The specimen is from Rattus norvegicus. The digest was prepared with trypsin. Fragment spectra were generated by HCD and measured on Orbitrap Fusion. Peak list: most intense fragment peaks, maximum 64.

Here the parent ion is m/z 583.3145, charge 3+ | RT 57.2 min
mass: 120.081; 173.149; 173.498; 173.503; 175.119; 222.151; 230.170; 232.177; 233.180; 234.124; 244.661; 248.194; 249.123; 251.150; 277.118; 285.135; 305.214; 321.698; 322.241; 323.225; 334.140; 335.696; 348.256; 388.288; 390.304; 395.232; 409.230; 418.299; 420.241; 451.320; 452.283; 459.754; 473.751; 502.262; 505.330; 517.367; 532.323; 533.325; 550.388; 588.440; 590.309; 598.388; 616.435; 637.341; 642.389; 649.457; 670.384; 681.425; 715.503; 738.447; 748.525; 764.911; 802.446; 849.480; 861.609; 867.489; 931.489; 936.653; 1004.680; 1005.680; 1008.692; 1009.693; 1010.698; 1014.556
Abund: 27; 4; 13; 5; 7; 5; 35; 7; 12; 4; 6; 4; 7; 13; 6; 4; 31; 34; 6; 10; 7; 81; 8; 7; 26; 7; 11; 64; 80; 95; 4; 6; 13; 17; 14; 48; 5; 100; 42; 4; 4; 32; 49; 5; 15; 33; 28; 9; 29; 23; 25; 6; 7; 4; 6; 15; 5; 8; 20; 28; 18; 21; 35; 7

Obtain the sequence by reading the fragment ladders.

Precursor: m/z 583.3145; charge: 3+; neutral mass: 1746.922 Da.

Stepping through the y ions from the C-terminus, beginning from water plus a proton (19.018):
y1 451.320: +432.302 = K(+304.21)
y2 598.388: +147.068 = F
y4 802.446: +204.058 = a mass that would fit G + M(+15.99)
y5 931.489: +129.043 = E
Spacing between the final y ion and MH+: 816.44 = a gap, not read here

b ladder (N-terminus first), start = proton (1.007):
b1 420.241: +419.234 = D with the terminal +304.21
b2 533.325: +113.084 = L/I
b3 670.384: +137.059 = H

The complement of y 931.489 lies 147.06 from b 670.384: F

What the steps support is [TMTpro]-DLHFE(204.058 Da)FK[TMTpro]; they leave the rest open. Read L as L or I.

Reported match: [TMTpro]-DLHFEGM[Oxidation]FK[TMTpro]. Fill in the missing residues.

Gap 204.058 -> GM[Oxidation] (204.057)
Total: 1746.926 Da calculated, 1746.922 Da from the precursor.

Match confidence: 0.99
Explained peaks:
* 451.320 = y1
* 598.388 = y2
* 802.446 = y4
* 931.489 = y5
* 420.241 = b1
* 533.325 = b2
* 670.384 = b3
* 335.696 = b3 2+
* 409.230 = b4 2+
* 473.751 = b5 2+
* 502.262 = b6 2+
* 681.425 = y3-CH4SO
* 738.447 = y4-CH4SO
* 867.489 = y5-CH4SO
* 1014.556 = y6-CH4SO
* 505.330 = a2
* 642.389 = a3
* 249.123 = int(FE-CO)
* 251.150 = int(LH)
* 277.118 = int(FE)
* 285.135 = int(HF)
* 334.140 = int(FEG)
* 120.081 = immonium F
* 305.214 = cleaved tag